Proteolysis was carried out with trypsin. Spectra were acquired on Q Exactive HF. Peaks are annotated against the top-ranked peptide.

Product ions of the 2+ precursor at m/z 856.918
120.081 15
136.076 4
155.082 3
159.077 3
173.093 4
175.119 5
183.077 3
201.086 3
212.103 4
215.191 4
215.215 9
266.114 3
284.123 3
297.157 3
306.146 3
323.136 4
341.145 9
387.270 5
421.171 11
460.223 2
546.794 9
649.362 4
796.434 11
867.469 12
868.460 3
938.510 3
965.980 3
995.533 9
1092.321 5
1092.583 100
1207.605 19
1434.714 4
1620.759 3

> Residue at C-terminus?
Arginine (R).

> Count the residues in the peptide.
Number of residues: 16.

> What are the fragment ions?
[(175.119, "y1 +R"), (387.270, "y3 +VL"), (649.362, "y5 +FD"), (796.434, "y6 +F"), (867.469, "y7 +A"), (938.510, "y8 +A"), (995.533, "y9 +G"), (1092.583, "y10 +P"), (546.794, "y10^2"), (1207.605, "y11 +D"), (201.086, "b2 +EA"), (183.077, "b2-H2O"), (284.123, "b3-H2O"), (341.145, "b4-H2O"), (173.093, "a2"), (155.082, "PG internal"), (159.077, "TG internal"), (297.157, "PGAA internal"), (306.146, "TGF internal"), (421.171, "TGFD internal"), (120.081, "immonium F")]

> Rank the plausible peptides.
{"EATGFDPGAAFFDVLR": "99%"}

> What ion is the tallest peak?
The ion y10 accounts for m/z 1092.583: the last 10 residues (PGAAFFDVLR), charge 1+.

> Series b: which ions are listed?
b2.